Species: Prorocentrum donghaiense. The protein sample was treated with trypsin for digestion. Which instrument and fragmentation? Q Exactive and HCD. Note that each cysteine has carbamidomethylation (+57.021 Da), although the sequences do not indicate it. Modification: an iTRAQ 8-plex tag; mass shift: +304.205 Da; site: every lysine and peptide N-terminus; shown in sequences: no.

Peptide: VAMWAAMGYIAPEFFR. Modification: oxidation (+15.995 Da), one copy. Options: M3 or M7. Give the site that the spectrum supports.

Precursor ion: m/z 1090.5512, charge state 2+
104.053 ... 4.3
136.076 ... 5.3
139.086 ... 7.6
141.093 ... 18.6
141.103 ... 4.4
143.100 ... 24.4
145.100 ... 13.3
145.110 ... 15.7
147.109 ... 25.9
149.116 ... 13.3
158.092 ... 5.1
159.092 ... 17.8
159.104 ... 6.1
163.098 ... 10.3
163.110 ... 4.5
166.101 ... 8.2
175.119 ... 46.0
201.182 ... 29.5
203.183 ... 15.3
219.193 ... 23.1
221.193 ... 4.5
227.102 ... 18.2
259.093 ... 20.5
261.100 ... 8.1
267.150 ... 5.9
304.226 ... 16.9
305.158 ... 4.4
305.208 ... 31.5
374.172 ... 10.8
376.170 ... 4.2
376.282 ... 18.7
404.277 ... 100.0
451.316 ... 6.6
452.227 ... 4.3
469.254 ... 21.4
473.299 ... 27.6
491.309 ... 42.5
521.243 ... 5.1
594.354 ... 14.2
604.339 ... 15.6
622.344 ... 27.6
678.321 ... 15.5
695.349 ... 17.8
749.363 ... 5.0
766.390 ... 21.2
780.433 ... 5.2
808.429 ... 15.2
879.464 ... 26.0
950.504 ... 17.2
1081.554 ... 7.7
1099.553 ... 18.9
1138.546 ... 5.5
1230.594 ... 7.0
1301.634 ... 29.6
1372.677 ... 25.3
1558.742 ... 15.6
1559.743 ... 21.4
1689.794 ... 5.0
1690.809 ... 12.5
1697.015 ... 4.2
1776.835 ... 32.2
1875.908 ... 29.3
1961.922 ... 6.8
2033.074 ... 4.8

M3 fits b3 at 622.344, b6 at 950.504 and y12 at 1372.677; the alternative, M7, fails to. site: M3 | peptide: VAM[Oxidation]WAAMGYIAPEFFR.

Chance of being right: 0.99
Peak labels: 175.119 y1, 469.254 y3, 695.349 y5, 766.390 y6, 1099.553 y9, 1230.594 y10, 1372.677 y12, 1558.742 y13, 1776.835 y15, 404.277 b1, 622.344 b3, 808.429 b4, 879.464 b5, 950.504 b6, 1081.554 b7, 1301.634 b9, 158.092 y1-17, 305.158 y2-17, 452.227 y3-17, 678.321 y5-17, 749.363 y6-17, 604.339 b3-18, 376.282 a1, 594.354 a3, 780.433 a4, 227.102 int. PE, 374.172 int. PEF, 104.053 immonium M, 136.076 immonium Y, 159.092 immonium W, 1559.743 y13 iso1